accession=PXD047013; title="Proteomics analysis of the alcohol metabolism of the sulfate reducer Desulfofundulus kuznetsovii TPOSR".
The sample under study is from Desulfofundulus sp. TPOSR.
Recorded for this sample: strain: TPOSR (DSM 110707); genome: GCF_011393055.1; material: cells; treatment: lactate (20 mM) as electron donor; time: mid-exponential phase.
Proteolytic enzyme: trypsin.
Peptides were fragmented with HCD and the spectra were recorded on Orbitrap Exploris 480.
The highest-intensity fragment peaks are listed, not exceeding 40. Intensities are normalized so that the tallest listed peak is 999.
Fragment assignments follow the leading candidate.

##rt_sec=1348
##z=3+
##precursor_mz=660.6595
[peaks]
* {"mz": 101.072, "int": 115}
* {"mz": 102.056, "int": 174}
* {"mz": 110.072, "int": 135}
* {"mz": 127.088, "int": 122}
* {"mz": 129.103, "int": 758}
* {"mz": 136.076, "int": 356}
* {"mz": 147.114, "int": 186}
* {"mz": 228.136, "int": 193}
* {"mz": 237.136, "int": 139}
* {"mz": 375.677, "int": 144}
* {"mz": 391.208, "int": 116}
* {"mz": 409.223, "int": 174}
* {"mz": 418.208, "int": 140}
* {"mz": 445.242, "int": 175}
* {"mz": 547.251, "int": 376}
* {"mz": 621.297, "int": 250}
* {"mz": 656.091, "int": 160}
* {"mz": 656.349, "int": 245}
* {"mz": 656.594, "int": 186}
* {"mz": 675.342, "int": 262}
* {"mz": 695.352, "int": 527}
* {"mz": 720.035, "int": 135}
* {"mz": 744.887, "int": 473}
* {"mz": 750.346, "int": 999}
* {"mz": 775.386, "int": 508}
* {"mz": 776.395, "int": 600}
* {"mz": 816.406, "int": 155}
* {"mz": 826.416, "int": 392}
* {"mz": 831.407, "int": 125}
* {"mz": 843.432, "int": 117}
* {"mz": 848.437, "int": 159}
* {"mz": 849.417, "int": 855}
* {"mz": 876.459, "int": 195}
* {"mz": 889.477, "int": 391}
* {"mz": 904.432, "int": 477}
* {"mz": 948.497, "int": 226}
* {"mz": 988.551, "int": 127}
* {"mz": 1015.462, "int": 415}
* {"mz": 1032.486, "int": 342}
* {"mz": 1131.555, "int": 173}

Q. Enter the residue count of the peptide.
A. Peptide length = 18 residues.

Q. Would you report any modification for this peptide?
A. Modifications to report: none.

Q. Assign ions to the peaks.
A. y1+ (147.114); y7+ (775.386); y8+ (904.432); y9+ (1032.486); y10+ (1131.555); b2+ (237.136); b4+ (409.223); b6+ (621.297); b7+ (750.346); b7++ (375.677); b8+ (849.417); y1-H2O+ (129.103); y9-NH3+ (1015.462); b4-H2O+ (391.208); b8-H2O+ (831.407); int. VQ (228.136); Imm-Q (101.072); Imm-E (102.056); Imm-H (110.072)

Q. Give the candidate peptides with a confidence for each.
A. HVATPDEVVQEGDEVEVK
Conf.: 99%